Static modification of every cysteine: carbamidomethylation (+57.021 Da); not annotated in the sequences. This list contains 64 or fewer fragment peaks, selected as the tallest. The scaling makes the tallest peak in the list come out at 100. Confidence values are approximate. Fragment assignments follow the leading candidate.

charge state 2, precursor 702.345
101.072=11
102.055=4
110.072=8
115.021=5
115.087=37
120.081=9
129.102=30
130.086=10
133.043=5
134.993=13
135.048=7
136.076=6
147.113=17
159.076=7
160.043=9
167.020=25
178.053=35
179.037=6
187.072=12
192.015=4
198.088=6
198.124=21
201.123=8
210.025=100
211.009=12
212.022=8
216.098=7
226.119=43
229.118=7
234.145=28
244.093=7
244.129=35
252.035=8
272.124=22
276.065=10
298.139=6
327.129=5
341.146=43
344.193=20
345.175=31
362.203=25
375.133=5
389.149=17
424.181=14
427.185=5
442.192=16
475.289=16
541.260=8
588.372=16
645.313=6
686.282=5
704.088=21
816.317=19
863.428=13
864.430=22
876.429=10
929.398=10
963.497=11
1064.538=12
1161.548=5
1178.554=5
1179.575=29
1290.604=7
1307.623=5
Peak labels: 147.113 y1, 234.145 y2, 362.203 y3, 475.289 y4, 588.372 y5, 863.428 y7, 226.119 b2, 341.146 b3, 442.192 b4, 541.260 b5, 816.317 b7, 929.398 b8, 129.102 y1-H2O, 130.086 y1-NH3, 344.193 y3-H2O, 345.175 y3-NH3, 1161.548 y10-NH3, 424.181 b4-H2O, 198.124 a2, 375.133 internal VCD, 389.149 internal CDL, 101.072 imm. Q, 133.043 imm. C(cam)
Interpretation: PQDTVCDLIQSK (near certain)
Mods: only the fixed ones; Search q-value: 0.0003; Protein: Progranulin (GRN, P28799); Precursor neutral mass: 1402.675 Da

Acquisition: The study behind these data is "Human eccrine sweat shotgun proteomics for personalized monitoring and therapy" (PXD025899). Source organism: Homo sapiens. Sample details: material: eccrine sweat; clinical group: healthy. The digestion used trypsin. Acquired on Q Exactive Plus. The software merged each recognised isotope cluster into one peak at charge 1.